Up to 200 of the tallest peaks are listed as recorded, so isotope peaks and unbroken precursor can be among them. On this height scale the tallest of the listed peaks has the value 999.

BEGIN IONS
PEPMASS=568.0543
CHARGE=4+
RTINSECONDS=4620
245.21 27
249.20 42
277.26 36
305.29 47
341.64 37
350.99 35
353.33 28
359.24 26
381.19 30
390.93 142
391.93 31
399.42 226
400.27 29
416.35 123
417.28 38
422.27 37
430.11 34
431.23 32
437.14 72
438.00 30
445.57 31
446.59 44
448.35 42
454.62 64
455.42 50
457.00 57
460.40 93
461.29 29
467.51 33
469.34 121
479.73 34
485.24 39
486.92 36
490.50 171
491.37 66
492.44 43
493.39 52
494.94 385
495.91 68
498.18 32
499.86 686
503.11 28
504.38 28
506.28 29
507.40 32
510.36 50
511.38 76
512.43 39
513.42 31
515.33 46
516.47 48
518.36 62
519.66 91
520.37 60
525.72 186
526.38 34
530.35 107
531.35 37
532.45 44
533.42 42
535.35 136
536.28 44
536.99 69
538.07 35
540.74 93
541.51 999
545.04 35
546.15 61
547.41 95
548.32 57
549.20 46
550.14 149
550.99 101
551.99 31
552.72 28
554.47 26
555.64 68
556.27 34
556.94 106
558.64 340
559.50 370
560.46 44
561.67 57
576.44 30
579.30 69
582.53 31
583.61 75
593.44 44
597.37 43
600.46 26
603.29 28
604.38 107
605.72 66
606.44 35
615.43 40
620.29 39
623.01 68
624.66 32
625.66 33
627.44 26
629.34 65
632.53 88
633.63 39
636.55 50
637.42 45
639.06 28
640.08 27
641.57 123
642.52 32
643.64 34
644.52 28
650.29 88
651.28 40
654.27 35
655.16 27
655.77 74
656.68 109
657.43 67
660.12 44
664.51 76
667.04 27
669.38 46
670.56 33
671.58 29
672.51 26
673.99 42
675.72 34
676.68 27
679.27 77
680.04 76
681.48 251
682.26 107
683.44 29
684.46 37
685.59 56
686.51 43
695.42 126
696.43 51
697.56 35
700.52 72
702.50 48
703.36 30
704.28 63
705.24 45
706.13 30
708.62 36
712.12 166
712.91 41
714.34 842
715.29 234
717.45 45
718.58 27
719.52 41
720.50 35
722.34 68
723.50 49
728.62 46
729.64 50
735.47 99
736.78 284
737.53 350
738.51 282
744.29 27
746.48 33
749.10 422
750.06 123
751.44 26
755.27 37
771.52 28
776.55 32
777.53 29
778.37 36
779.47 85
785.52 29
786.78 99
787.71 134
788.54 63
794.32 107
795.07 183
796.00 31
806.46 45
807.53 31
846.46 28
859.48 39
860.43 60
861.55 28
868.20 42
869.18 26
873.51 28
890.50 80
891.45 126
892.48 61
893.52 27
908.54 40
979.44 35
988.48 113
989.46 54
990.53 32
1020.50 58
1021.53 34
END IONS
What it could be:
  KVLGHFN[Deamidated]DIGKAPPVFQDASK 0.95
Formula: C104H161N27O30
Theoretical neutral mass: 2268.1903 Da
Precursor error: -1.0 ppm
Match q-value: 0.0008
Residues the ladder does not order: V2-H5, F6-N7, D8-G10, K11-A12, F16-K21
Peaks accounted for: b7^2 at 399.42, y9^2 at 494.94, b5 at 535.35, b5 M+1 at 536.28, b10^2 at 541.51, b12-H2O^2 at 632.53, b12^2 at 641.57, y6 at 695.42, y6 M+1 at 696.43, y20^3 at 714.34, y14^2 at 736.78, y7 at 794.32, y8 at 891.45, y8 M+1 at 892.48, y9 at 988.48, y9 M+1 at 989.46

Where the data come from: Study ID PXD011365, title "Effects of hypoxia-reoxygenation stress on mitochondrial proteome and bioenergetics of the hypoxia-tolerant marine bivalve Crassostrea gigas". The analysed material came from Magallana gigas. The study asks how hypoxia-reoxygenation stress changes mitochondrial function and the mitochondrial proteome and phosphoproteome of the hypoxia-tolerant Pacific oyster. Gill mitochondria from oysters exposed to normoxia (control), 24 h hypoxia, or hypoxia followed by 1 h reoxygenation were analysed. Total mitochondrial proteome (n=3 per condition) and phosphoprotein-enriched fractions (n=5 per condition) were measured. Conditions of this sample: material: gill mitochondria; extract: phosphoprotein-enriched mitochondrial proteins. The digesting enzyme was trypsin. Fragmentation type: CID. Fragment masses are of low resolution, good to about 0.5 m/z.